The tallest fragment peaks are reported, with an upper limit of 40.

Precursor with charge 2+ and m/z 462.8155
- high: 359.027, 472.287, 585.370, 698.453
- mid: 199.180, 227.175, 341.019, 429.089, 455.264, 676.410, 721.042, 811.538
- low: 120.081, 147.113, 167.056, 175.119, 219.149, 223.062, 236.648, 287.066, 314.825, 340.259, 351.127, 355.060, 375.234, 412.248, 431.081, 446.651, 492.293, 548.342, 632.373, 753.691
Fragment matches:
- y1, 175.119
- y3, 375.234
- y4, 472.287
- y4++, 236.648
- y5, 585.370
- y6, 698.453
- y7, 811.538
- b2, 227.175
- b3, 340.259
- y4-NH3, 455.264
- a2, 199.180
Peptide candidates:
1. LLLLPSIR (prob. 0.99)
Theoretical neutral mass: 923.6168 Da
Explained intensity: 65%
Cleavages seen: 6 of 7
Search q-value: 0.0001
Taxon: Chlamydomonas reinhardtii
Stretches of unproven order: S6-I7

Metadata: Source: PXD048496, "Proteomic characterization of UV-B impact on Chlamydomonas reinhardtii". The sample is from Chlamydomonas reinhardtii. Sample conditions: material: cells, membrane-enriched pellet; treatment: control (UV-B blocked); time: 16 h; medium: High Salt Medium. Proteins were digested with trypsin. MS used: Q Exactive HF.